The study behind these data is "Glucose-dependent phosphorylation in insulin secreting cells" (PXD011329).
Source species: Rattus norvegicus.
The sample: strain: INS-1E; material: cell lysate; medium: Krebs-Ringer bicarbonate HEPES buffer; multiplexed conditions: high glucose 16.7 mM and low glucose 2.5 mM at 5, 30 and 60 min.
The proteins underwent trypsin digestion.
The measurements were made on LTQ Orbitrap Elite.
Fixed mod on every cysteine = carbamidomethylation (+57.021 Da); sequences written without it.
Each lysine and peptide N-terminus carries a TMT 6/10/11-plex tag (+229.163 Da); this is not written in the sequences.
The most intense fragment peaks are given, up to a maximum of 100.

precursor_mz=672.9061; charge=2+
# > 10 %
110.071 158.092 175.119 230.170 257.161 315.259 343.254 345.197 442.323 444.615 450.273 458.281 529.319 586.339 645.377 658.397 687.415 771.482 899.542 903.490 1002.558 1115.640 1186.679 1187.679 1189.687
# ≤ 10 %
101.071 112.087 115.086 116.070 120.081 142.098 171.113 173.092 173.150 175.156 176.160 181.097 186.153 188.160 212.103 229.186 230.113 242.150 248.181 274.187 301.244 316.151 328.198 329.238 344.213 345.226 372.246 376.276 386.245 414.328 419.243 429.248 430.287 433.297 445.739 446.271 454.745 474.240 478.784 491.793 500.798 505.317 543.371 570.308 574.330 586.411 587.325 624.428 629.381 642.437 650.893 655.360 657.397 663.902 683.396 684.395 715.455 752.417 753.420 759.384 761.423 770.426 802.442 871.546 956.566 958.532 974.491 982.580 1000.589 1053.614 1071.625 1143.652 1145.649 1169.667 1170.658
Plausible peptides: {"LVTDIQTAVR": "99%"}
Elemental formula: C56[13C]4H106N15[15N]O18
Explained intensity: 53%
Bonds covered: 9 of 9
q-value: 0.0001
Precursor neutral mass: 1343.798 Da
Residues the ladder does not order: none
Marked peaks: 101.071: imm(Q), 112.087: imm(R-NH3), 158.092: y(1)-NH3, 171.113: AV internal, 173.092: TA internal, 175.119: y(1), 212.103: QT-H2O internal, 230.113: QT internal, 230.170: cleaved tag, 242.150: IQ internal, 257.161: y(2)-NH3, 274.187: y(2), 315.259: a(1), 316.151: VTD internal, 328.198: y(3)-NH3, 343.254: b(1), 344.213: y(6)++, 345.226: y(3), 414.328: a(2), 429.248: y(4)-NH3, 442.323: b(2), 446.271: y(4), 543.371: b(3), 574.330: y(5), 658.397: b(4), 663.902: prec-H2O++, 687.415: y(6), 771.482: b(5), 802.442: y(7), 871.546: a(6), 899.542: b(6), 903.490: y(8), 982.580: b(7)-H2O, 1000.589: b(7), 1002.558: y(9), 1053.614: b(8)-H2O, 1071.625: b(8)